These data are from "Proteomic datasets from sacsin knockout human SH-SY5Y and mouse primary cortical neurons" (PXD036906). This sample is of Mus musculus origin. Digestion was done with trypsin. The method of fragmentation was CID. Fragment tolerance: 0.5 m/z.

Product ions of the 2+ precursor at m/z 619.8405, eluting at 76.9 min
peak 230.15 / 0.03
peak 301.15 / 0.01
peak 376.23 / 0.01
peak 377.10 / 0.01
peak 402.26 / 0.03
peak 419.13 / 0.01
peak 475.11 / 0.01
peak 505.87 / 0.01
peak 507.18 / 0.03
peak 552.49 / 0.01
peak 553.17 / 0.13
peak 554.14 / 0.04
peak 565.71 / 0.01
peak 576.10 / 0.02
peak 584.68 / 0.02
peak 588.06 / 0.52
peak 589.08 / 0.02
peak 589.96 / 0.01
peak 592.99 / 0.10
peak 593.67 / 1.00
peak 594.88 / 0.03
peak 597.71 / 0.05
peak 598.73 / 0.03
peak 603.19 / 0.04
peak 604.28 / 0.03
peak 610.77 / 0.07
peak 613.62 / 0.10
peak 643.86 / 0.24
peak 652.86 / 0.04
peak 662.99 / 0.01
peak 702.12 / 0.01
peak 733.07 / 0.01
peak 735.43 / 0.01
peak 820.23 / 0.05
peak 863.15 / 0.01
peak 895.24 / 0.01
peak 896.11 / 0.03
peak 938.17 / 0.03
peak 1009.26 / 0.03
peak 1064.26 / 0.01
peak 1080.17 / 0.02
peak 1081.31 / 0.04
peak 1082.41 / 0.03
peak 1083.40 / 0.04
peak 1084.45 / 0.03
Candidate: (+229.16)-ASSTPFPFR
Confidence in the match: 90%
Molecular formula: C55[13C]4H88N13[15N]O15
Mass error: +0.5 ppm
Bonds covered: 0 of 8
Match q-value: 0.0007
Neutral mass: 1237.666 Da
What each peak is:
ion	m/z
parent-H2O^2	610.77
y3-NH3	402.26